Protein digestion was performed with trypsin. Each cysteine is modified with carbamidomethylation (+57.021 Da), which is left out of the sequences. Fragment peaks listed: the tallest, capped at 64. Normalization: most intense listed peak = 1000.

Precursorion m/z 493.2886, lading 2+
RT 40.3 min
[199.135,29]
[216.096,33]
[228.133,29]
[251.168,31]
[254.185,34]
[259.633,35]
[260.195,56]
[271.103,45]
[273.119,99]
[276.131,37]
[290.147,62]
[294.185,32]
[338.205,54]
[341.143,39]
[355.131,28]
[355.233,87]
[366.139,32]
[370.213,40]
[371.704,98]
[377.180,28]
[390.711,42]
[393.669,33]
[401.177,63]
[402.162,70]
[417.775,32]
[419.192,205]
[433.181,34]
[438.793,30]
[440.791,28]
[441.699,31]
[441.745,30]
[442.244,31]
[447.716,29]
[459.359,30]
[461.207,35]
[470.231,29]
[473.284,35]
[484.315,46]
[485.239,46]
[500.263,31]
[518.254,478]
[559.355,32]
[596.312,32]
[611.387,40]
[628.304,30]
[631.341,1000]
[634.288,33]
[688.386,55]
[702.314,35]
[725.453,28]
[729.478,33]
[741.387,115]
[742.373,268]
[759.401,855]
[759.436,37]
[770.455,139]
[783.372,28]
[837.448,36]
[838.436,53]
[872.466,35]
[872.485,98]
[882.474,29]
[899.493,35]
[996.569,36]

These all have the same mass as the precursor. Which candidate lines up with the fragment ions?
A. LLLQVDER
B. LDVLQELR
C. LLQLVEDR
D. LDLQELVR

Pick C, LLQLVEDR.

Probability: 99%
Marked peaks:
290.15: y2+
419.19: y3+
518.25: y4+
259.63: y4++
631.34: y5+
759.40: y6+
872.49: y7+
355.23: b3+
273.12: y2-NH3+
401.18: y3-H2O+
402.16: y3-NH3+
741.39: y6-H2O+
742.37: y6-NH3+
338.21: b3-NH3+